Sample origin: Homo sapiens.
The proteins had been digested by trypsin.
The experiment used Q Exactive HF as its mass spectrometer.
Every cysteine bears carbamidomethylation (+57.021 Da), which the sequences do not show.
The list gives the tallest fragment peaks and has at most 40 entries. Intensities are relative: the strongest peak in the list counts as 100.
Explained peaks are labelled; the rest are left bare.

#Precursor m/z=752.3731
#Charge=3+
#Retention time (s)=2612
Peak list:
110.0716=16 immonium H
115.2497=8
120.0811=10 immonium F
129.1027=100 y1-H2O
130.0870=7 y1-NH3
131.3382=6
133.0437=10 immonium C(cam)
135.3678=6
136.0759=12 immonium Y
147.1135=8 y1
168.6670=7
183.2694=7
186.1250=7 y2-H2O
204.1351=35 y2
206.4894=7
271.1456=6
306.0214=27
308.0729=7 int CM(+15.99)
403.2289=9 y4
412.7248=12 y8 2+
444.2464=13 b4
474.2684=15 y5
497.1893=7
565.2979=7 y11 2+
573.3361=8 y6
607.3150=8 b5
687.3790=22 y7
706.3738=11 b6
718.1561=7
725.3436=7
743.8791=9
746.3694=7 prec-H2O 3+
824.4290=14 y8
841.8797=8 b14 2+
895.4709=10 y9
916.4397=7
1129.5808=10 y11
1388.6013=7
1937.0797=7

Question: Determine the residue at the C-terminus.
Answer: It is lysine (K).

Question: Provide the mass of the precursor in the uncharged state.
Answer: From (m/z − 1.00728) × 3 we get 2254.097 Da.

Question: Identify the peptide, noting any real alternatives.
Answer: KSDIYVCM(+15.99)ISFAHNVAAQGK
ID confidence: strong
Not ruled out: KSDIYVCMISYAHNVAAQGK [very weak]

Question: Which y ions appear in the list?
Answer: y1, y2, y4, y5, y6, y7, y8, y9 and y11.

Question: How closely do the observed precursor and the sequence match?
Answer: Referenced to the computed m/z of 752.3698, the error is +4.4 ppm.

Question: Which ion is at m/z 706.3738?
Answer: mz=706.3738; ion=b6; description=the first 6 residues (KSDIYV), charge 1+